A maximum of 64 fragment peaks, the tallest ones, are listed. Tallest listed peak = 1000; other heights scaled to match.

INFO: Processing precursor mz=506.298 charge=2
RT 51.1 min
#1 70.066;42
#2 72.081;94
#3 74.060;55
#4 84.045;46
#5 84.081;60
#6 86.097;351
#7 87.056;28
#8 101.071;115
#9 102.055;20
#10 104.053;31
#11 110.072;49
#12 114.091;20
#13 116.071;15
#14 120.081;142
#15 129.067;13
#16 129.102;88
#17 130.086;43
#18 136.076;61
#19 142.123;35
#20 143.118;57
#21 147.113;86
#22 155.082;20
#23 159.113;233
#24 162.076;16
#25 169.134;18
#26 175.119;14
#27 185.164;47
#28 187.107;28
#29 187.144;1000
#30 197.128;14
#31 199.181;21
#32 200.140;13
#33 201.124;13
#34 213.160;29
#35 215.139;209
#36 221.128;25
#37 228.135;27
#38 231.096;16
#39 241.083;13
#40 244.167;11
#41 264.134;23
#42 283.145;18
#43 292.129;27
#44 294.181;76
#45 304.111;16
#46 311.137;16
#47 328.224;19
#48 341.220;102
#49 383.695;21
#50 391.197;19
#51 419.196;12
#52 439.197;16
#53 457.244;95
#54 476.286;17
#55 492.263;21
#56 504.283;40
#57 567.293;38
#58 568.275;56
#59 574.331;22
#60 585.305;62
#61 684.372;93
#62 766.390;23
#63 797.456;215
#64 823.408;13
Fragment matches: y1 +K = 147.113, y2 +F = 294.181, y3 +Y = 457.244, y4 +Q = 585.305, y5 +V = 684.372, y6 +L = 797.456, b2 +TI = 215.139, b3 +L = 328.224, y1-H2O = 129.102, y1-NH3 = 130.086, y4-H2O = 567.293, y4-NH3 = 568.275, b2-H2O = 197.128, a1 = 74.060, a2 = 187.144, LV-CO internal = 185.164, VQ-CO internal = 200.140, LV internal = 213.160, VQ internal = 228.135, QY-CO internal = 264.134, YF-CO internal = 283.145, QY internal = 292.129, YF internal = 311.137, LVQ internal = 341.220, VQY internal = 391.197, QYF internal = 439.197, LVQY internal = 504.283, immonium V = 72.081, immonium Q-NH3 = 84.045, immonium K-NH3 = 84.081, immonium L/I = 86.097, immonium Q = 101.071, immonium F = 120.081, immonium Y = 136.076
Candidate: TILVQYFK
Match confidence: 99%
Close rivals: none in contention
Explained intensity: 79% | Precursor neutral mass: 1010.581 Da | Stretches of unproven order: T1-I2

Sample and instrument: Source organism: Maribacter sp. MAR_2009_72. Enzymatic digestion was performed using trypsin. Instrument: Q Exactive HF, HCD.